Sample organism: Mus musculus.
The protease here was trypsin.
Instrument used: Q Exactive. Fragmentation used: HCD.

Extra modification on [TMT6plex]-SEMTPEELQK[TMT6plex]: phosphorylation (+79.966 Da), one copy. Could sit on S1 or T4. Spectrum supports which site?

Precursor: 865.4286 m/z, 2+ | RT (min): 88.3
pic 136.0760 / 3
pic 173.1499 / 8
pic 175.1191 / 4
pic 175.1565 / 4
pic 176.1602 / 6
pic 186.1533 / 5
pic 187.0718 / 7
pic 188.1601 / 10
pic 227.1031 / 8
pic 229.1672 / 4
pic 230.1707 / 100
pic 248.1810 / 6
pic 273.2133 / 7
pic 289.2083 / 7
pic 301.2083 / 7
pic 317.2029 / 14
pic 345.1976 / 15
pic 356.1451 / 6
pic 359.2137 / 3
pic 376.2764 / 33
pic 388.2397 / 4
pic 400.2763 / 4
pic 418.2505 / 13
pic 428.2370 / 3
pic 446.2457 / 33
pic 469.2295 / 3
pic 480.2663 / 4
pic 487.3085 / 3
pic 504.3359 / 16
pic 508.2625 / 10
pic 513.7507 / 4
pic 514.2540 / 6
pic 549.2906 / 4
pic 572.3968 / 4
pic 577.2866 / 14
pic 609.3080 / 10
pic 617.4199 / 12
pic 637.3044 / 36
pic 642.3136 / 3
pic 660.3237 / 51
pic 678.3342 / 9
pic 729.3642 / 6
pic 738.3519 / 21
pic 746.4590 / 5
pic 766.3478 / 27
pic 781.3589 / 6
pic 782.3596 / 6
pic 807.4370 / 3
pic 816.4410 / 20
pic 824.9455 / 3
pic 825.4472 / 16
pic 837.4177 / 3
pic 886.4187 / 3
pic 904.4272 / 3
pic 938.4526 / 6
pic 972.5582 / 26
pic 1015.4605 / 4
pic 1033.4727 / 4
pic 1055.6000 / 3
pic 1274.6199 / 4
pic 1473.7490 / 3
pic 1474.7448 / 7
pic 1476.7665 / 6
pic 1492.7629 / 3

The modified residue is T4: [TMT6plex]-SEMT[Phospho]PEELQK[TMT6plex]. b1 at 317.2029, b2 at 446.2457 and b3 at 577.2866 can be matched with the modification on T4, but not with it on S1.

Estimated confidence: secure
Labelled peaks: 376.2764 is y1, 504.3359 is y2, 617.4199 is y3, 746.4590 is y4, 972.5582 is y6, 317.2029 is b1, 446.2457 is b2, 577.2866 is b3, 487.3085 is y2-NH3, 1055.6000 is y7-H3PO4, 428.2370 is b2-H2O, 660.3237 is b4-H3PO4, 886.4187 is b6-H3PO4, 1015.4605 is b7-H3PO4, 289.2083 is a1, 418.2505 is a2, 549.2906 is a3, 816.4410 is prec-H3PO4++, 356.1451 is int(PEE), 469.2295 is int(PEEL), 230.1707 is cleaved tag